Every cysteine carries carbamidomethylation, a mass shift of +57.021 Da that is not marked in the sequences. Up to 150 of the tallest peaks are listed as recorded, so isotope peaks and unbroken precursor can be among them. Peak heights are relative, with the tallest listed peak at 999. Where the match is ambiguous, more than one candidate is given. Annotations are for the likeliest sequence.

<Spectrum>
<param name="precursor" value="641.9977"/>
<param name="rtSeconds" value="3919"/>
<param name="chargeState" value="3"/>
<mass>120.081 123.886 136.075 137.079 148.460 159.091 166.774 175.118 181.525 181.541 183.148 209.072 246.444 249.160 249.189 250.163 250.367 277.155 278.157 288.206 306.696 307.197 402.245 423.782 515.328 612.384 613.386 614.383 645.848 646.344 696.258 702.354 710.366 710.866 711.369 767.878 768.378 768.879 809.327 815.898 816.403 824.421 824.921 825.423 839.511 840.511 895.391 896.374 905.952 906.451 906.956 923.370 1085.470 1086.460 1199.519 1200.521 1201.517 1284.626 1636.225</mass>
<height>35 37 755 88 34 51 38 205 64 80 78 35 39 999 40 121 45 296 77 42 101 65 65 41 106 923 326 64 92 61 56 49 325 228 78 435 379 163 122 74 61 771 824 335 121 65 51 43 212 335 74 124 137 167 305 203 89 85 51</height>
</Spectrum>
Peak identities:
175.118  y1 +R
288.206  y2 +L
402.245  y3 +N
515.328  y4 +L
612.384  y5 +P
306.696  y5(2+)
839.511  y7 +NI
645.848  y11(2+)
710.366  y12(2+) +E
767.878  y13(2+) +D
824.421  y14(2+) +I
905.952  y15(2+) +Y
277.155  b2 +LY
1085.470  b9
1199.519  b10 +N
249.160  a2
136.075  imm. Y
137.079  imm. Y+i
250.163  a2+i
278.157  b2+i
307.197  y5(2+)+i
613.386  y5+i
646.344  y11(2+)+i
710.866  y12(2+)+i
711.369  y12(2+)+2i
768.378  y13(2+)+i
768.879  y13(2+)+2i
824.921  y14(2+)+i
825.423  y14(2+)+2i
840.511  y7+i
906.451  y15(2+)+i
906.956  y15(2+)+2i
1200.521  b10+i
1201.517  b10+2i
Best match: LYIDETVNDNIPLNLR plus a sodium ion in place of a proton (+21.982 Da), site not determined, 0.90
From protein: Fibrinogen beta chain (Fgb, Q8K0E8)
Protein's organism: Mus musculus
Measured neutral mass: 1922.971 Da

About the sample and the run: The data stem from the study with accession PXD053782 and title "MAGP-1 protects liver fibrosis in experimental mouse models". The sample was taken from Mus musculus. Experimental condition: material: liver extracellular matrix scaffold; genotype: wild type (Mfap2+/+ littermate); treatment: carbon tetrachloride (CCl4) injection; time: 8 weeks of CCl4; extract: decellularized insoluble matrix, in-solution digest. For digestion, trypsin was used. Instrument and fragmentation method: LTQ Orbitrap Elite, HCD.